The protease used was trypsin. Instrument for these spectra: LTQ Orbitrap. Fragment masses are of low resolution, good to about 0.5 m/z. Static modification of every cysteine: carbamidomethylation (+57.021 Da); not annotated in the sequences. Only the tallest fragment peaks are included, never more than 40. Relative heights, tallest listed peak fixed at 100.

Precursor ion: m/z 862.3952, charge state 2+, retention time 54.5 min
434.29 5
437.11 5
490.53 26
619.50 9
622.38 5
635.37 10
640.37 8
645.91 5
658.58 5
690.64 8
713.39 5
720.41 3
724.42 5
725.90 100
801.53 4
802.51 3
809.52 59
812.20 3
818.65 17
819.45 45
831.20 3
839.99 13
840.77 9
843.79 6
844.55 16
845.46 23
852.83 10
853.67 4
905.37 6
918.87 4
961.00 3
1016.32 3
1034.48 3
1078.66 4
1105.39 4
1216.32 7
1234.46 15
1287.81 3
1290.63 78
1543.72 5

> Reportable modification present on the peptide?
Yes. Present: a heavy SILAC label on R14.

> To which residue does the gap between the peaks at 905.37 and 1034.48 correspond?
The separation is 129.11, consistent with glutamate (E) at residue mass 129.04.

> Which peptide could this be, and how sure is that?
SWCPDCVEAEPVIR(+6.02)
Reliability: 99%

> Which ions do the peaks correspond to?
b3 (434.29), y4 (490.53), y5 (619.50), y11++ (645.91), y6 (690.64), y12++ (725.90), y7-H2O (801.53), y7 (819.45), b7 (905.37), b8-H2O (1016.32), b8 (1034.48), y9 (1078.66), b9 (1105.39), b10-H2O (1216.32), b10 (1234.46), y11 (1290.63), b13 (1543.72)

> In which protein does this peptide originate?
Thioredoxin domain-containing protein 17 (Txndc17, Q9CQM5), residues 41 to 54.

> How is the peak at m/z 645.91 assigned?
It is y11++ at m/z 645.91: the last 11 residues (PDCVEAEPVIR), charge 2+.

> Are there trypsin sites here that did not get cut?
No missed cleavages.